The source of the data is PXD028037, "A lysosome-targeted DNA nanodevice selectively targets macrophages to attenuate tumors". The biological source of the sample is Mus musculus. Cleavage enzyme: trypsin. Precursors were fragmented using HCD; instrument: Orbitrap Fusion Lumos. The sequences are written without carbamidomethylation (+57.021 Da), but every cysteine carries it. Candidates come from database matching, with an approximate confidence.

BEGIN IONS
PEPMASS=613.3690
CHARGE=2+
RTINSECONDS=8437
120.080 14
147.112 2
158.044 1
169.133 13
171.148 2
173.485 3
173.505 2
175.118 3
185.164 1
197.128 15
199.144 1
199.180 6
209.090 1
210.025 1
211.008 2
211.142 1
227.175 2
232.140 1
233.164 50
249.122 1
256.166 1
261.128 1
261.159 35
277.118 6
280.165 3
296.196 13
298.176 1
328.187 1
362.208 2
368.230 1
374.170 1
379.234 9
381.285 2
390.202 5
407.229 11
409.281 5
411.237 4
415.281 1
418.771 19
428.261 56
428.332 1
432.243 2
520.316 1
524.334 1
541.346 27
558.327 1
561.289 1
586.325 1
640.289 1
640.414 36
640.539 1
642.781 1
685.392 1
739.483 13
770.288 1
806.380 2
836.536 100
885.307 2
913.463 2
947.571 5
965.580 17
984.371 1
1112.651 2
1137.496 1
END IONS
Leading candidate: LFEPVVIPVGR
Assignment confidence: 99%
Monoisotopic mass: 1224.7230 Da
Bonds covered: 9 of 10
Protein match: Neutrophil cytosol factor 2 (Ncf2, O70145)
Location: 171-181
Taxon: Mus musculus
Residues the ladder does not order: P8-V9
Labelled peaks:
175.118	y1
232.140	y2
428.261	y4
541.346	y5
640.414	y6
739.483	y7
836.536	y8
418.771	y8++
965.580	y9
1112.651	y10
261.159	b2
390.202	b3
586.325	b5
685.392	b6
411.237	y4-NH3
947.571	y9-H2O
233.164	a2
362.208	a3
558.327	a5
169.133	PV-CO internal
171.148	VV-CO internal
197.128	PV internal
199.144	VV internal
211.142	IP internal
249.122	FE-CO internal
277.118	FE internal
296.196	PVV internal
374.170	FEP internal
409.281	PVVI internal
120.080	imm. F